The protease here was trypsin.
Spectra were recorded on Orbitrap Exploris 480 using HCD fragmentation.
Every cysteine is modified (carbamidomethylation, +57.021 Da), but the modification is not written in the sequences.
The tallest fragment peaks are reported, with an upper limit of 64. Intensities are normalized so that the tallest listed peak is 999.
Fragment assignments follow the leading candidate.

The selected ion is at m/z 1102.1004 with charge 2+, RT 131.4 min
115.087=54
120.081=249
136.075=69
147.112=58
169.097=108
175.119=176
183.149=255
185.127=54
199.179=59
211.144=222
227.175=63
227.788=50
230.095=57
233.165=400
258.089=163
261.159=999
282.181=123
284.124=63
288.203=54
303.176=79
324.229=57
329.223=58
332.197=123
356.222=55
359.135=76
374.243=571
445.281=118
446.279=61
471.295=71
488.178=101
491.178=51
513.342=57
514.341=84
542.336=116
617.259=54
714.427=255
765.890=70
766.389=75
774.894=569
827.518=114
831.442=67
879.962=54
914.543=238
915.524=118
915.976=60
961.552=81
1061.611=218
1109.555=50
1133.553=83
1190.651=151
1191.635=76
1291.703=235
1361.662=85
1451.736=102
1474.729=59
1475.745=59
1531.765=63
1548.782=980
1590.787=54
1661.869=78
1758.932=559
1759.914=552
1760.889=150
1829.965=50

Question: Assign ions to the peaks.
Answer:
y1 175.119
y2 288.203
y6 714.427
y7 827.518
y8 914.543
y9 1061.611
y10 1190.651
y11 1291.703
y12 1451.736
y13 1548.782
y13^2 774.894
y14 1661.869
y14^2 831.442
y15 1758.932
y15^2 879.962
y16 1829.965
b2 261.159
b3 374.243
b4 445.281
b5 542.336
y13-17 1531.765
y13-18^2 765.890
y13-17^2 766.389
a2 233.165
a5 514.341
AP internal 169.097
PL-28 internal 183.149
LA internal 185.127
LL-28 internal 199.179
PL internal 211.144
LL internal 227.175
PC-28 internal 230.095
PC internal 258.089
LAP internal 282.181
FLA internal 332.197
PCTE internal 488.178
imm. F 120.081

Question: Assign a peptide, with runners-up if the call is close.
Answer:
1. LFLAPLPCTEFSLGQQLLR (almost certain)

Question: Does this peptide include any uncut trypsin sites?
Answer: No missed sites.

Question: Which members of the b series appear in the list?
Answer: b2, b3, b4 and b5.

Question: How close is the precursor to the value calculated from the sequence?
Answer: Against the calculated m/z of 1102.1008, the error is -0.4 ppm.